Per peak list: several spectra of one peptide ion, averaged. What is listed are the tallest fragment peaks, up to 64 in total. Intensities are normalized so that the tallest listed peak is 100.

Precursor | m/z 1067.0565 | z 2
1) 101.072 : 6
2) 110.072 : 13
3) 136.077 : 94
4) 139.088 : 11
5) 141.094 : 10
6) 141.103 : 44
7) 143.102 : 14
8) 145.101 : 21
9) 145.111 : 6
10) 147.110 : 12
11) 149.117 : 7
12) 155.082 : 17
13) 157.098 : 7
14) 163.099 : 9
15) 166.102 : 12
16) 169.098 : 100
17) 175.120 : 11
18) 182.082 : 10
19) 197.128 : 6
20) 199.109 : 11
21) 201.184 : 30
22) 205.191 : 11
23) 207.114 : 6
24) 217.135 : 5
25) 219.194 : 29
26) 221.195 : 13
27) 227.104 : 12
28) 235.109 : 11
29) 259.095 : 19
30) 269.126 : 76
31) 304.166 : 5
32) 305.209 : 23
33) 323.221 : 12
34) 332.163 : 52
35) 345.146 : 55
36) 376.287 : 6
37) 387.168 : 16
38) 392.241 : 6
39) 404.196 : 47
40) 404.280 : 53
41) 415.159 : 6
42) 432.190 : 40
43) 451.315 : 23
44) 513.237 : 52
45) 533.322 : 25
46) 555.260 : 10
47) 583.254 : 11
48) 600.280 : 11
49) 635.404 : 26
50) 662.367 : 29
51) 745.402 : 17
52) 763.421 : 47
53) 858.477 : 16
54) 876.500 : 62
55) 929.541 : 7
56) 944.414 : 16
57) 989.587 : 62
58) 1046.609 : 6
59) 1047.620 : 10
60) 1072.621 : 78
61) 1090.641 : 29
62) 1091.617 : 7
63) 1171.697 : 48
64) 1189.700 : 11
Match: (+304.21)-VEETLLTVPGNYPAYY
ID confidence: secure, 99%
Competing matches: none close
Formula: C93[13C]7H149N20[15N]O30
Share of listed intensity explained: 71%
Bond coverage: 11 of 15
Source protein: Uncharacterized oxidoreductase YdgJ (ydgJ, P77376)
Fragment annotation: int. PA 169.098, immonium Y 136.077, b7-H2O+ 1072.621, int. PGN 269.126, b5+ 876.500, b6+ 989.587, y2+ 345.146, b1+ 404.280, y4+ 513.237, int. YPA 332.163, b8-H2O+ 1171.697, b4+ 763.421, int. PA-CO 141.103, int. PGNY 432.190, b7+ 1090.641, b3+ 662.367, b2+ 533.322, tag ion 305.209, int. EE 259.095, int. PG 155.082, b4-H2O+ 745.402, y8+ 944.414, int. PGNYPA 600.280, int. AY 235.109, b8+ 1189.700, y1+ 182.082, int. VP 197.128, a1+ 376.287, int. AY-CO 207.114

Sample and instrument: The specimen is from Escherichia coli. Fragmentation used: HCD.